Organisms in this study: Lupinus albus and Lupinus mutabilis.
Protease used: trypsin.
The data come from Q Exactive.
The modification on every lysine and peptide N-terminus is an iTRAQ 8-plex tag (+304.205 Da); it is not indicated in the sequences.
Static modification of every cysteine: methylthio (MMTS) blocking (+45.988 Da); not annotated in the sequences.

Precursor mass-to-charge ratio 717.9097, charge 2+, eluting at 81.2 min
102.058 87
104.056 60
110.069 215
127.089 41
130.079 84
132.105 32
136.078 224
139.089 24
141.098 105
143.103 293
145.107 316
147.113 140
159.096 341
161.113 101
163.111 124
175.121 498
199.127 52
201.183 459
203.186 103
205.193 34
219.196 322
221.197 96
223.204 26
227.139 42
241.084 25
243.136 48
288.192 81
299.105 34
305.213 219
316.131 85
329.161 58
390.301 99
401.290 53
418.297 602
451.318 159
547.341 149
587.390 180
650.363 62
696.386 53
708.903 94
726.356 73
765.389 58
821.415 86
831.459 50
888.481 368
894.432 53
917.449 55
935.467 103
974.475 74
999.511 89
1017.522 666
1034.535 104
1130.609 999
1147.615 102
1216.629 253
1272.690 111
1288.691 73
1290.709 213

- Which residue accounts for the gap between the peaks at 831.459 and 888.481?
  The interval measures 57.022 and matches glycine (G), residue mass 57.021.

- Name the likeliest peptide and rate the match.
    IEGDESVLLR - near certain, 99%

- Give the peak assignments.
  {"1017.522": "y9", "418.297": "b1", "175.121": "y1", "888.481": "y8", "305.213": "cleaved tag", "587.390": "y5", "547.341": "b2", "1034.535": "b7", "935.467": "b6", "1147.615": "b8", "390.301": "a1", "708.903": "prec-18^2", "999.511": "y9-18", "917.449": "b6-18", "401.290": "y3", "831.459": "y7"}

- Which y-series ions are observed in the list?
  y1, y3, y5, y7, y8 and y9.

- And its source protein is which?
  Putative CAP Gly-rich domain-containing protein (Lalb_Chr02g0156521, A0A6A4R1Z1, Lupinus albus), residues 8 to 17; the same sequence is also encoded elsewhere (other genes: 1).

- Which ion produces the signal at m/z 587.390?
  Ion: y5. m/z: 587.390. Corresponds to the last 5 residues (SVLLR), charge 1+.